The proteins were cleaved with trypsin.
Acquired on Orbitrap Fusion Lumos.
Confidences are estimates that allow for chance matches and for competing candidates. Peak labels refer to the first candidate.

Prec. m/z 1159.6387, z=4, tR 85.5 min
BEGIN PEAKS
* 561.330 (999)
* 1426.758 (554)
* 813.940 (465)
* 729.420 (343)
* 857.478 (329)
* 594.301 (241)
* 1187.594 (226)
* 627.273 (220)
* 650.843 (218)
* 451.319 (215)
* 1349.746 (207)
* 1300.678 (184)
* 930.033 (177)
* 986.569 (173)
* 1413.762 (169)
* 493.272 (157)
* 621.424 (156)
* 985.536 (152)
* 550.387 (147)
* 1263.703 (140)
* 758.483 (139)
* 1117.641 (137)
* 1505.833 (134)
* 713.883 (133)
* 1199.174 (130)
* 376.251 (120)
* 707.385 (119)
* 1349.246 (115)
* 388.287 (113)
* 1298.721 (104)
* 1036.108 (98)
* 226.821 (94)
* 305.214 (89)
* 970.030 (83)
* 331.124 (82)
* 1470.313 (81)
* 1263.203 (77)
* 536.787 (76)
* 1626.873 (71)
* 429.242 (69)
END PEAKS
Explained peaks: b3 561.330, y11 1426.758, b5 729.420, b6 857.478, b9 1187.594, int PAQQSD 627.273, y1 451.319, y19++ isotope 1349.746, b10 1300.678, y12++ 930.033, y13++ 986.569, b11 1413.762, y3 621.424, b7 985.536, y2 550.387, y17++ isotope 1263.703, y4 758.483, y15++ 1117.641, y11++ 713.883, y16++ 1199.174, b1 376.251, y19++ 1349.246, y18++ 1298.721, y14++ 1036.108, tag ion 305.214, int QSD 331.124, y17++ 1263.203, b13 1626.873
Hits:
* (tmtpro)-AGQPAQQSDLINVAQLTAQYYVLK(tmtpro)PEAGNAEHAVK(tmtpro) [99%]
Modified residues: a TMTpro tag on the N-terminus, a TMTpro tag on K24 and a TMTpro tag on K35 | Mass error: -0.5 ppm | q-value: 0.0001